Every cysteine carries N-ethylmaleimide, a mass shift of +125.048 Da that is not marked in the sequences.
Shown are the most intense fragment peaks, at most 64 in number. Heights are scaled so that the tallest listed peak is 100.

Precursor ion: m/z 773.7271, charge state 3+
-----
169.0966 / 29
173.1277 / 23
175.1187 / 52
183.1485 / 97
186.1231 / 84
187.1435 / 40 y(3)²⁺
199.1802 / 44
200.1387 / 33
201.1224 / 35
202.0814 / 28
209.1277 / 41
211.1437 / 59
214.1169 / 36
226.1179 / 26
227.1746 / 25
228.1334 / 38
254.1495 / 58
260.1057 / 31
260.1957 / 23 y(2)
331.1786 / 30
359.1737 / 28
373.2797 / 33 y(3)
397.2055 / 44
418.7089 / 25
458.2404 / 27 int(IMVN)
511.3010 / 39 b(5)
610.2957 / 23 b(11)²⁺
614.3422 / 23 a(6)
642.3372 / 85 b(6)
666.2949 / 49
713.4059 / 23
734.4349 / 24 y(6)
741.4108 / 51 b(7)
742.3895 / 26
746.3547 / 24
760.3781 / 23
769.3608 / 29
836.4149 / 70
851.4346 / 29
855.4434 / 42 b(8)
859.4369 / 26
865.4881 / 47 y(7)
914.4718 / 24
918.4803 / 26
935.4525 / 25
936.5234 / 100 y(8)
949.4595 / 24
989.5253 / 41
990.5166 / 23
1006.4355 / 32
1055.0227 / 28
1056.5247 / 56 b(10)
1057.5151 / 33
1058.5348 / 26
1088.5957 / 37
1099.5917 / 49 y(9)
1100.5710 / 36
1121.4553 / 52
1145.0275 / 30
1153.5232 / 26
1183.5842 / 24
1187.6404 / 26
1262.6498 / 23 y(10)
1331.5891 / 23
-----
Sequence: GRSPIMVNSNYYAMDFVLIK isolated at M+1
Confidence: 90%
Molecular formula: C105H164N26O29S2 | Calculated monoisotopic mass: 2317.1599 Da | Bonds covered: 11 of 19 | Measured neutral mass: 2318.159 Da (M+1 peak) | Order not fixed by the main ion series: G1-I5, S9-N10, D15-V17, I19-K20

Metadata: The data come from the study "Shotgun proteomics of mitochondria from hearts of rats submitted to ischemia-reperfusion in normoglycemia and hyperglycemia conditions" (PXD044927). Species sampled: Rattus norvegicus. Conditions of this sample: material: cardiac mitochondria; treatment: ex vivo ischemia-reperfusion; medium: hyperglycemic Krebs-Henseleit buffer. Digestion enzyme: trypsin. MS used: Q Exactive HF.